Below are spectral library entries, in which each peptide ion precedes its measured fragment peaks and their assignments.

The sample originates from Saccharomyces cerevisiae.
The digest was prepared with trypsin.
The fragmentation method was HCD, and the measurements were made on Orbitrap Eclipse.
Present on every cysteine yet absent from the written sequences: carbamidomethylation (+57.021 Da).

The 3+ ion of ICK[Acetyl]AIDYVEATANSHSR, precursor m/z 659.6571
pic 157.134 / 5.7, pic 171.113 / 4.5,
pic 173.093 / 3.7 "int AT", pic 175.119 / 8.5 "y1",
pic 178.065 / 3.2, pic 181.568 / 6.1,
pic 188.140 / 3.6, pic 201.124 / 4.0 "int ID-28",
pic 214.156 / 7.3 "int K[Acetyl]A-28", pic 229.119 / 9.0 "int ID",
pic 235.145 / 4.3, pic 240.135 / 3.1,
pic 242.151 / 11.1 "int K[Acetyl]A", pic 242.187 / 6.6,
pic 246.128 / 7.0 "a2", pic 251.103 / 6.6 "int DY-28",
pic 257.096 / 5.9, pic 262.152 / 8.4 "y2",
pic 266.114 / 2.9, pic 270.182 / 3.0,
pic 274.123 / 14.0 "b2", pic 279.099 / 7.2 "int DY",
pic 284.125 / 2.9, pic 288.204 / 3.3,
pic 291.150 / 4.0, pic 300.157 / 10.3 "int AID",
pic 329.146 / 3.0, pic 331.144 / 10.6 "int CK[Acetyl]",
pic 336.166 / 3.3 "y6^2", pic 339.167 / 4.4,
pic 341.219 / 29.0, pic 353.219 / 10.6,
pic 355.235 / 8.1 "int K[Acetyl]AI", pic 372.192 / 4.4 "b6^2",
pic 378.168 / 4.5 "int DYV", pic 386.690 / 8.0 "y7^2",
pic 392.183 / 7.5 "int IDY", pic 399.211 / 6.7 "y3",
pic 402.182 / 19.0 "int CK[Acetyl]A", pic 416.263 / 3.9,
pic 422.208 / 5.9 "y8^2", pic 435.225 / 4.9,
pic 440.288 / 5.4, pic 444.229 / 19.8 "b3",
pic 446.716 / 2.8, pic 449.204 / 2.9,
pic 453.724 / 2.9 "b7^2", pic 463.220 / 6.0 "int AIDY",
pic 470.262 / 10.9 "int K[Acetyl]AID", pic 477.724 / 6.3 "y9-18^2",
pic 486.243 / 13.9 "y4", pic 486.729 / 5.7 "y9^2",
pic 503.259 / 3.1 "b8^2", pic 507.210 / 3.3 "int DYVE",
pic 515.266 / 24.8 "b4", pic 536.264 / 4.6 "y10^2",
pic 562.289 / 3.3, pic 574.329 / 8.3,
pic 579.326 / 11.1, pic 583.260 / 3.7 "y5-17",
pic 600.286 / 35.2 "y5", pic 617.796 / 3.3 "y11^2",
pic 621.962 / 5.6 "y16^3", pic 628.350 / 9.2 "b5",
pic 630.293 / 11.5, pic 633.322 / 3.9,
pic 654.298 / 3.2 "y6-17", pic 671.324 / 43.1 "y6",
pic 675.309 / 5.7 "y12^2", pic 708.369 / 16.2,
pic 718.394 / 2.9, pic 731.851 / 5.7 "y13^2",
pic 743.377 / 29.0 "b6", pic 754.361 / 3.2 "y7-18",
pic 755.348 / 5.1 "y7-17", pic 767.370 / 6.4 "y14^2",
pic 772.371 / 67.3 "y7", pic 793.356 / 18.1,
pic 825.397 / 4.5 "y8-18", pic 826.389 / 5.6 "y8-17",
pic 843.408 / 69.5 "y8", pic 852.423 / 6.3 "y15^2",
pic 861.437 / 3.2, pic 878.473 / 43.9,
pic 892.425 / 6.4, pic 906.441 / 23.4 "b7",
pic 932.442 / 2.7 "y16^2", pic 954.441 / 15.1 "y9-18",
pic 972.451 / 100.0 "y9", pic 977.543 / 39.8,
pic 1005.508 / 4.2 "b8", pic 1019.484 / 3.5,
pic 1021.472 / 2.7, pic 1054.501 / 2.7 "y10-17",
pic 1071.520 / 25.9 "y10", pic 1147.649 / 9.2,
pic 1234.584 / 12.7 "y11", pic 1349.610 / 19.6 "y12",
pic 1462.697 / 8.5 "y13", pic 1533.733 / 4.7 "y14"
Estimated confidence: 99%

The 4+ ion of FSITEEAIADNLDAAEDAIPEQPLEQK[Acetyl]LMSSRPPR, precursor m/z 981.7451
pic 175.120 / 1.3 "y1", pic 181.564 / 8.1,
pic 181.574 / 1.1, pic 187.144 / 1.1,
pic 199.108 / 1.1 "int PE-28", pic 227.103 / 2.4 "int PE",
pic 228.135 / 1.3 "int NL", pic 230.078 / 1.3 "int DN",
pic 235.108 / 1.2 "b2", pic 294.953 / 5.8,
pic 298.104 / 1.1 "int AED-18", pic 299.087 / 1.2,
pic 300.157 / 1.1 "int IAD", pic 301.115 / 1.8 "int ADN",
pic 316.115 / 4.6 "int AED", pic 330.130 / 1.0 "int EEA",
pic 330.182 / 2.8 "b3-18", pic 343.162 / 2.1 "int DNL",
pic 355.162 / 3.7 "int PEQ", pic 360.141 / 1.4 "int TEE",
pic 369.225 / 4.1 "y3", pic 387.152 / 3.1 "int DAAE",
pic 413.169 / 1.5, pic 414.200 / 2.1 "int IADN",
pic 431.178 / 2.5 "int TEEA", pic 449.241 / 2.1 "b4",
pic 458.190 / 2.0 "int DNLD", pic 502.179 / 1.3,
pic 512.202 / 2.2, pic 529.227 / 6.0,
pic 542.253 / 1.4, pic 544.261 / 1.5,
pic 560.268 / 1.3 "b5-18", pic 583.236 / 1.1,
pic 600.265 / 2.1, pic 613.284 / 4.7,
pic 621.343 / 1.4 "y10^2", pic 631.295 / 1.5,
pic 642.310 / 1.4, pic 645.677 / 3.1 "y16^3",
pic 646.011 / 4.2 "y16^3 13C", pic 654.274 / 2.0,
pic 671.302 / 1.7, pic 689.317 / 1.4 "b6-18",
pic 707.324 / 1.6 "b6", pic 713.349 / 1.3,
pic 726.368 / 2.2, pic 733.340 / 1.2,
pic 742.341 / 1.5, pic 750.367 / 1.2 "a7",
pic 760.352 / 4.7 "b7-18", pic 778.362 / 7.0 "b7",
pic 782.419 / 1.1 "y13-17^2", pic 790.933 / 9.8 "y13^2",
pic 800.344 / 1.7, pic 846.450 / 2.2 "y14-17^2",
pic 854.963 / 6.2 "y14^2", pic 873.435 / 4.8 "b8-18",
pic 891.446 / 4.1 "b8", pic 915.369 / 2.9,
pic 919.486 / 2.8 "y15^2", pic 957.452 / 1.1,
pic 959.004 / 1.0 "y16-18^2", pic 959.502 / 5.0 "y16-17^2",
pic 962.485 / 1.9 "b9", pic 968.010 / 100.0 "y16^2",
pic 986.408 / 1.3, pic 1024.552 / 11.4 "y17^2",
pic 1060.071 / 12.5 "y18^2", pic 1077.510 / 1.7 "b10",
pic 1109.578 / 1.4, pic 1117.584 / 14.8 "y19^2",
pic 1122.508 / 1.1, pic 1173.100 / 1.7 "y20-18^2",
pic 1182.106 / 11.1 "y20^2", pic 1191.551 / 1.7 "b11",
pic 1209.117 / 1.3 "y21-17^2", pic 1217.625 / 5.7 "y21^2",
pic 1218.127 / 9.4 "y21^2 13C", pic 1237.540 / 1.2,
pic 1253.144 / 4.7 "y22^2", pic 1301.651 / 1.1 "y23-18^2",
pic 1304.640 / 2.0 "b12", pic 1310.659 / 4.9 "y23^2",
pic 1384.609 / 1.5, pic 1419.667 / 1.2 "b13",
pic 1420.661 / 1.3 "b13 13C", pic 1563.835 / 2.2 "y13-17",
pic 1566.798 / 1.5
Estimated confidence: 99%